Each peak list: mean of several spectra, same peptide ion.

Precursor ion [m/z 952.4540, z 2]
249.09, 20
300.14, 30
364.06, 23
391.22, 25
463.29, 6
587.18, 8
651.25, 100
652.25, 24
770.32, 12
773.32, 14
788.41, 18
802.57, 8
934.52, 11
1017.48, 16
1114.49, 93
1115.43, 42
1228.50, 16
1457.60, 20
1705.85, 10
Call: VVTFDNNPDNHPYLMK
Probability correct: 99%
Modified residues: none; Chemical formula: C85H126N22O26S; Calculated mass: 1902.8934 Da; Bond coverage: 9 of 15
What each peak is:
249.09, 20 = none
300.14, 30 = b3
364.06, 23 = none
391.22, 25 = y3
463.29, 6 = none
587.18, 8 = none
651.25, 100 = y5
652.25, 24 = y5 isotope
770.32, 12 = y6-H2O
773.32, 14 = b7-NH3
788.41, 18 = y6
802.57, 8 = y13(2+)
934.52, 11 = none
1017.48, 16 = y8
1114.49, 93 = y9
1115.43, 42 = y9 isotope
1228.50, 16 = y10
1457.60, 20 = y12
1705.85, 10 = y14

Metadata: Sample origin: Zea mays. Fragmentation method: HCD. Low-resolution MS/MS; allow 0.5 m/z on fragment masses.